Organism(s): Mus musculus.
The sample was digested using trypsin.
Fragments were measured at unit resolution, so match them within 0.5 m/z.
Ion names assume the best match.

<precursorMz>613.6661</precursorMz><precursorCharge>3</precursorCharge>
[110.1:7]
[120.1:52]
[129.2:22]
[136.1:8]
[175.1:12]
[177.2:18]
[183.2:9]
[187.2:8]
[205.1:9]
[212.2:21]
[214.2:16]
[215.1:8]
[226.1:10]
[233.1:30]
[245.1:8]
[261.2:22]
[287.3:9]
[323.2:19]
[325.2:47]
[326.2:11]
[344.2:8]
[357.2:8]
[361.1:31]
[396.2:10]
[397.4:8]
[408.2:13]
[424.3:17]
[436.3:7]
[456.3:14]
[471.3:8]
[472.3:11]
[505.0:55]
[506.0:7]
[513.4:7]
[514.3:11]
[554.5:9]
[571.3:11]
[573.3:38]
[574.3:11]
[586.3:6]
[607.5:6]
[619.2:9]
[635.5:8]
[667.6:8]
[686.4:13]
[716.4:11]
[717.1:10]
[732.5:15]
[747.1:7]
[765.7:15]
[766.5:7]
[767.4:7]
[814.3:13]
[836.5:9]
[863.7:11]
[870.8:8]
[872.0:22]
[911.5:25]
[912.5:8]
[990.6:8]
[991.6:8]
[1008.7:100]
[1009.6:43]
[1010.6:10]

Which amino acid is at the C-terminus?
Arginine (R)

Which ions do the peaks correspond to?
y(1) +R at 175.1 | y(3) +GE at 361.1 | y(5) +PD at 573.3 | y(5)++ at 287.3 | y(6) +I at 686.4 | y(8) +PK at 911.5 | y(8)++ at 456.3 | y(9) +P at 1008.7 | y(9)++ at 505.0 | y(10)++ +V at 554.5 | y(13)++ +PNL at 716.4 | y(15)++ +FM[+15.9949] at 863.7 | b(2) +LF at 261.2 | b(3) +M[+15.9949] at 408.2 | b(5) +PN at 619.2 | b(6) +L at 732.5 | b(9)++ +VPP at 513.4 | a(2) at 233.1 | F immonium at 120.1 | y(5) 13C at 574.3 | y(8) 13C at 912.5 | y(9) 13C at 1009.6

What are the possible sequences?
1. LFM[+15.9949]PNLVPPKIPDGER	0.99

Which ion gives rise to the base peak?
What appears at m/z 1008.7 is y(9), namely the last 9 residues (PPKIPDGER), charge 1+.

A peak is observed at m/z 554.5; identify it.
The peak at m/z 554.5 is assigned to y(10)++, which represents the last 10 residues (VPPKIPDGER), charge 2+.

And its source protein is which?
Troponin T, cardiac muscle (Tnnt2, P50752), residues 82 to 97.

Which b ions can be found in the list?
b2, b3, b5, b6 and b9.